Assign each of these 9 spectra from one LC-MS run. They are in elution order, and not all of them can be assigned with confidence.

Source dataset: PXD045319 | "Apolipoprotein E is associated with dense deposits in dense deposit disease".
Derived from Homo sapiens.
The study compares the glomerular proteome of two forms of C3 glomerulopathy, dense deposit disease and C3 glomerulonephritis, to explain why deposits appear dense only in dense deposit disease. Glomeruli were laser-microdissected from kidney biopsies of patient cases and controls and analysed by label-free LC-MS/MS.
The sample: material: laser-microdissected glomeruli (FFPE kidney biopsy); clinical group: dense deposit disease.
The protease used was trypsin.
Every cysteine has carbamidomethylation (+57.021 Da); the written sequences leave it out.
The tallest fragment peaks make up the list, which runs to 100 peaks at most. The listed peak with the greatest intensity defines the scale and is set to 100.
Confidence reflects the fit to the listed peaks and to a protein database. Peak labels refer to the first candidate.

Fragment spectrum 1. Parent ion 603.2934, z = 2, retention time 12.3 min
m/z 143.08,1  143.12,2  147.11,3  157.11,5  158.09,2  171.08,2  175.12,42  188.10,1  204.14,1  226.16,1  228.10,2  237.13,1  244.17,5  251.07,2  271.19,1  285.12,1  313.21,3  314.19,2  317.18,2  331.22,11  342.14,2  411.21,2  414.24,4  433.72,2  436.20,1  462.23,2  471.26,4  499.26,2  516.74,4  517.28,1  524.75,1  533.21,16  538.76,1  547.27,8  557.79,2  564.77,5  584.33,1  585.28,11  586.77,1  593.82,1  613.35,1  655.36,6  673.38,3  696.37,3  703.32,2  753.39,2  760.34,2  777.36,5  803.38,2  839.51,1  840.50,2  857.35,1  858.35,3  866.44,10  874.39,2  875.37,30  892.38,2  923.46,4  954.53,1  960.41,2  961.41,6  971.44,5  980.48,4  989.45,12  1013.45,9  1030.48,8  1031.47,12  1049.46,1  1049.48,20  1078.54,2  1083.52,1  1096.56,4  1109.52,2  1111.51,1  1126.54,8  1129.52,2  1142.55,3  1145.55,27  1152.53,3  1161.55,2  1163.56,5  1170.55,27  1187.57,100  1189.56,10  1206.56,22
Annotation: 175.12 y1; 331.22 y2; 673.38 y6; 1049.48 y9; 533.21 b4; 703.32 b6; 760.34 b7; 875.37 b8; 1031.47 b9; 157.11 y1-H2O; 158.09 y1-NH3; 313.21 y2-H2O; 314.19 y2-NH3; 584.33 y5-H2O; 655.36 y6-H2O; 516.74 y9-NH3²⁺; 857.35 b8-H2O; 858.35 b8-NH3; 1013.45 b9-H2O
What it could be: {"RCTDAVGDRR": "very strong, 99%"}

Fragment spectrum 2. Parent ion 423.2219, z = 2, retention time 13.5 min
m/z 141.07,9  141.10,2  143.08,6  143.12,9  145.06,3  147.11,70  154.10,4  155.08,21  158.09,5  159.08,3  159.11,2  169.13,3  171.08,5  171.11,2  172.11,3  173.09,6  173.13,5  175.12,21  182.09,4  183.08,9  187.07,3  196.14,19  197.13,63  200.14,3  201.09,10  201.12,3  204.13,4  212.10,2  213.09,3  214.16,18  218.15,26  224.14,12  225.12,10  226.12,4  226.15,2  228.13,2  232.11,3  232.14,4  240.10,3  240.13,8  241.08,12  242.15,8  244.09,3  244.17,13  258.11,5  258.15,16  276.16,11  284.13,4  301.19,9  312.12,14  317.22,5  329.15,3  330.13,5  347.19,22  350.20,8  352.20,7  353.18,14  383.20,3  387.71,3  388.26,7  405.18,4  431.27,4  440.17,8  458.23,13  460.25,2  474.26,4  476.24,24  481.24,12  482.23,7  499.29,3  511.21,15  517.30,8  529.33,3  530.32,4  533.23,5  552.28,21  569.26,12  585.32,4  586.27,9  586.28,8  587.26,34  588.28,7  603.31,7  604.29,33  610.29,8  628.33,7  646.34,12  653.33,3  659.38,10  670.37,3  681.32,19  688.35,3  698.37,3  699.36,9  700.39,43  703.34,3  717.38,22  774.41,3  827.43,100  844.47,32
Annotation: 147.11 y1; 218.15 y2; 317.22 y3; 517.30 y5; 646.34 y6; 717.38 y7; 329.15 b3; 200.14 y2-H2O; 201.12 y2-NH3; 499.29 y5-H2O; 628.33 y6-H2O; 699.36 y7-H2O; 182.09 b2-H2O; 183.08 b2-NH3; 312.12 b3-NH3; 511.21 b5-H2O; 610.29 b6-H2O; 681.32 b7-H2O; 172.11 a2; 242.15 internal-AVA; 330.13 internal-AEE
What it could be: {"QAEEAVAK": "very strong, 98%"}

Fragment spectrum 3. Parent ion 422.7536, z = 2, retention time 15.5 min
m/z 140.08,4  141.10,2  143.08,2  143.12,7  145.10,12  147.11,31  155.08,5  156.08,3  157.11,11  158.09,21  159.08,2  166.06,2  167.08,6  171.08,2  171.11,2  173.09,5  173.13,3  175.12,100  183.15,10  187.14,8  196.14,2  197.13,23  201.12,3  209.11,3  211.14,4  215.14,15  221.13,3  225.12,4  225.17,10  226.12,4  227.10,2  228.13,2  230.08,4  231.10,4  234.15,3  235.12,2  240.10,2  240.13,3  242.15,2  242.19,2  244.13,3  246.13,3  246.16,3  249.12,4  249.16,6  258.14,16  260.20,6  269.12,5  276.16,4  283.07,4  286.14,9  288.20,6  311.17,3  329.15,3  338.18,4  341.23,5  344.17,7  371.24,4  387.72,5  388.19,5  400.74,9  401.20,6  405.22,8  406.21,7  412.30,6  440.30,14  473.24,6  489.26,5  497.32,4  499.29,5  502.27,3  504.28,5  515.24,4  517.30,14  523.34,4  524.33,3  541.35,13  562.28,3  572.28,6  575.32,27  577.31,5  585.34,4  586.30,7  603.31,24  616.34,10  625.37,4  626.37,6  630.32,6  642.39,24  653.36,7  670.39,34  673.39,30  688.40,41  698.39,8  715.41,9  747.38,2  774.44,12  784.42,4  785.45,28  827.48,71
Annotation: 175.12 y1; 504.28 y4; 575.32 y5; 688.40 y6; 341.23 b3; 440.30 b4; 541.35 b5; 670.39 b6; 157.11 y1-H2O; 158.09 y1-NH3; 388.19 y3-NH3; 244.13 y4-NH3²⁺; 523.34 b5-H2O; 653.36 b6-NH3; 412.30 a4; 642.39 a6; 401.20 internal-AVTE
What it could be: {"RLAVTER": "very strong, 99%"}

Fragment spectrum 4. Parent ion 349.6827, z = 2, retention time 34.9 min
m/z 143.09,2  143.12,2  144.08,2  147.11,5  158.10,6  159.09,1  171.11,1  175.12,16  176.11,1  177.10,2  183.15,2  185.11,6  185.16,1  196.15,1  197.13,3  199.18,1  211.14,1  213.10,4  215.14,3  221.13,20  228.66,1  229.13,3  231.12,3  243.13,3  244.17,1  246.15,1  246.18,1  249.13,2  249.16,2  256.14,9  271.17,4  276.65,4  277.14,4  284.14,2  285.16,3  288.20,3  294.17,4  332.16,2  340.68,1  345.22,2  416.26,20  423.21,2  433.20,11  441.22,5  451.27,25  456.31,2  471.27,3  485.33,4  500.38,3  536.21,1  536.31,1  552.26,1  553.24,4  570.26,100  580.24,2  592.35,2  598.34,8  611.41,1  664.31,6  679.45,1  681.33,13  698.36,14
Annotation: 175.12 y1; 345.22 y3; 416.26 y4; 294.17 y6²⁺; 158.10 y1-NH3; 340.68 prec-H2O²⁺; 698.36 prec
What it could be: {"[-17.0265]-QNGAIGR": "moderate, 80%", "[-17.0265]-QNGAGIR": "very weak, 5%"}

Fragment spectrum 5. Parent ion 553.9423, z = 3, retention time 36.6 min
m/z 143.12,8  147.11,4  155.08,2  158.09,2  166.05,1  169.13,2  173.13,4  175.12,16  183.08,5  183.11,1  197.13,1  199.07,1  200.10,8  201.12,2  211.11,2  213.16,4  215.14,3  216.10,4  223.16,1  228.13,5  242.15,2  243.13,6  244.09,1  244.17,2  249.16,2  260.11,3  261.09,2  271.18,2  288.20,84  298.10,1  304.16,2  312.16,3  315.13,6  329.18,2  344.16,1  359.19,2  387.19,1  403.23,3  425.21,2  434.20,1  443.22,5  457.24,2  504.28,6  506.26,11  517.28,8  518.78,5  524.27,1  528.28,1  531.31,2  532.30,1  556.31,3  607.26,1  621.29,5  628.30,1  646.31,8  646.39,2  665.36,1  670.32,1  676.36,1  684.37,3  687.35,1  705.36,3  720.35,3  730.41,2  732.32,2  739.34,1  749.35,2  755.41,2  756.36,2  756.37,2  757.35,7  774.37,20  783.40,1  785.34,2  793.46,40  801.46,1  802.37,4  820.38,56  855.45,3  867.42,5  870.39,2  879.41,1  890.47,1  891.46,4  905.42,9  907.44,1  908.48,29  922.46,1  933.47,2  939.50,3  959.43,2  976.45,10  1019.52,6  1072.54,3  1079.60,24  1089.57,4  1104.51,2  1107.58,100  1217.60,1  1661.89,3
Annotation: 175.12 y1; 304.16 y2; 403.23 y3; 517.28 y4; 646.31 y5; 774.37 y6; 905.42 y7; 976.45 y8; 1104.51 y9; 1217.60 y10; 228.13 b2; 443.22 b4; 556.31 b5; 684.37 b6; 755.41 b7; 158.09 y1-NH3; 756.36 y6-H2O; 757.35 y6-NH3; 959.43 y8-NH3; 211.11 b2-NH3; 425.21 b4-H2O
What it could be: {"VQSQLQAMQENVER": "very strong, 99%"}

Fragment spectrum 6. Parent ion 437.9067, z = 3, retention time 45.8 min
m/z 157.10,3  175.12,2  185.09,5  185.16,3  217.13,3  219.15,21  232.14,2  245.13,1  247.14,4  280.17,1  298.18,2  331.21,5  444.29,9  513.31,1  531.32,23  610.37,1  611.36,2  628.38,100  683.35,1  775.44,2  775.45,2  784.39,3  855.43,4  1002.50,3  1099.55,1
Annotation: 175.12 y1; 683.35 y5; 784.39 y6; 855.43 y7; 1002.50 y8; 1099.55 y9; 611.36 b6-H2O; 185.16 a2
What it could be: {"LVPFATELHER": "strong, 90%"}

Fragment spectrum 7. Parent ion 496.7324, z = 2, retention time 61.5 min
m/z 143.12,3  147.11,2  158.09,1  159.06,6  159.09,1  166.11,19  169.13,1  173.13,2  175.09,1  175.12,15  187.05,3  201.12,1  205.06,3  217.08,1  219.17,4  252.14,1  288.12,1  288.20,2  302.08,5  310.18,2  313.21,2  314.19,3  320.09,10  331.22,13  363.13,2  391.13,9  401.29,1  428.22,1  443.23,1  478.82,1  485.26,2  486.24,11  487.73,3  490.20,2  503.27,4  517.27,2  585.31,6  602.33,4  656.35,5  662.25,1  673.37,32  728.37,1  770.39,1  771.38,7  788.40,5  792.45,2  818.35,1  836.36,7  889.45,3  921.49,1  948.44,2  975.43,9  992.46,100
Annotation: 175.12 y1; 331.22 y2; 288.12 b3; 662.25 b6; 818.35 b7; 158.09 y1-NH3; 313.21 y2-H2O; 314.19 y2-NH3; 487.73 prec-H2O²⁺; 992.46 prec
What it could be: {"ASEQMDRR": "strong, 85%"}

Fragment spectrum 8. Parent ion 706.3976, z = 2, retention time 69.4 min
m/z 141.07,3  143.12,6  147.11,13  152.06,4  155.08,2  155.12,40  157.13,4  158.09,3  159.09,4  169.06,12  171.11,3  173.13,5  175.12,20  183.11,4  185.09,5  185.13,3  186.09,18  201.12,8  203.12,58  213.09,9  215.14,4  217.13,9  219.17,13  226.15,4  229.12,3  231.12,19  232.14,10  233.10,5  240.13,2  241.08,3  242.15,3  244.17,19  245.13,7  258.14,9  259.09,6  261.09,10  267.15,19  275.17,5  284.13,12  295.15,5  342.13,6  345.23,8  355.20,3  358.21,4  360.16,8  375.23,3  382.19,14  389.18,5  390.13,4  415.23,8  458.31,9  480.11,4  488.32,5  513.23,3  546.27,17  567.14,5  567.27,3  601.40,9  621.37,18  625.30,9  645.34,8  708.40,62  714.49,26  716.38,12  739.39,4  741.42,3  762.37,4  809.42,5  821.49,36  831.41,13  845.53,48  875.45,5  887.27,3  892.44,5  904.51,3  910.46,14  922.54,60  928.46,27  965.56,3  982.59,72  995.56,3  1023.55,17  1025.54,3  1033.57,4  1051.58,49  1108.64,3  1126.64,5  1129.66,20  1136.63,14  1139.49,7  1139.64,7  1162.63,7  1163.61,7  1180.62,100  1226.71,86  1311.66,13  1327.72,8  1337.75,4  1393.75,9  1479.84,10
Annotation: 175.12 y1; 375.23 y3; 488.32 y4; 601.40 y5; 714.49 y6; 845.53 y7; 982.59 y8; 1129.66 y9; 1226.71 y10; 186.09 b2; 567.27 b5; 245.13 y2-NH3; 358.21 y3-NH3; 965.56 y8-NH3; 1337.75 y11-NH3; 169.06 b2-NH3; 158.09 a2; 382.19 internal-PFH; 513.23 internal-PFHM; 739.39 internal-PFHMLL
What it could be: {"GQPFHMLLLLSR": "very strong, 99%"}
Another precursor seems to contribute: VMEETLSYLLGR (2+), giving 231.12 b2; 232.14 y2; 345.23 y3; 458.31 y4; 621.37 y5; 708.40 y6; 821.49 y7; 922.54 y8; 1051.58 y9; 1180.62 y10; 1311.66 y11

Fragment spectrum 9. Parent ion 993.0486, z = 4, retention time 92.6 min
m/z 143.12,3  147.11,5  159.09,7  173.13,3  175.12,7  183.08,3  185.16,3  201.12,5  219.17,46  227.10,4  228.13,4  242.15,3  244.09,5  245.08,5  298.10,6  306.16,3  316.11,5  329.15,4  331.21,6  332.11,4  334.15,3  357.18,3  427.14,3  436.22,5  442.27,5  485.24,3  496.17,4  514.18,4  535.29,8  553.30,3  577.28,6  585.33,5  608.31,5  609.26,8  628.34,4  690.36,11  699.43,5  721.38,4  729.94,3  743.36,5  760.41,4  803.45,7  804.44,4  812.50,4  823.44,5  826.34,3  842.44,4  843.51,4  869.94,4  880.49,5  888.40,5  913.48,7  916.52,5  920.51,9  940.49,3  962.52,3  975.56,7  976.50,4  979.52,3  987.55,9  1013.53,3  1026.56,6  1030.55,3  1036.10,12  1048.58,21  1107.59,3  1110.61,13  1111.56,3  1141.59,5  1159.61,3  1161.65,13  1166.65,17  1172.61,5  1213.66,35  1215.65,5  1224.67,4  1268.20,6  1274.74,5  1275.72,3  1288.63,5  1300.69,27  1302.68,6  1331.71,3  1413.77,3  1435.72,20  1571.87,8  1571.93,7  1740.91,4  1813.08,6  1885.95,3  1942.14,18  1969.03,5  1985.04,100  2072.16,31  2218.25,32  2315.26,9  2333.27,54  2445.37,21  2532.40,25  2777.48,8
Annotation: 175.12 y1; 331.21 y3; 577.28 y5; 690.36 y6; 803.45 y7; 916.52 y8; 987.55 y9; 1213.66 y11; 1300.69 y12; 1413.77 y13; 1571.87 y15; 201.12 b2; 920.51 b8; 1048.58 b10; 1161.65 b11; 1274.74 b12; 823.44 b15²⁺; 1030.55 b10-H2O; 173.13 a2; 242.15 internal-AGI; 357.18 internal-IDQ; 485.24 internal-IDQQ
What it could be: {"VTVHQLLEAGIIDQQLLDQVLAGTISPEALLLMDGVR": "strong, 90%"}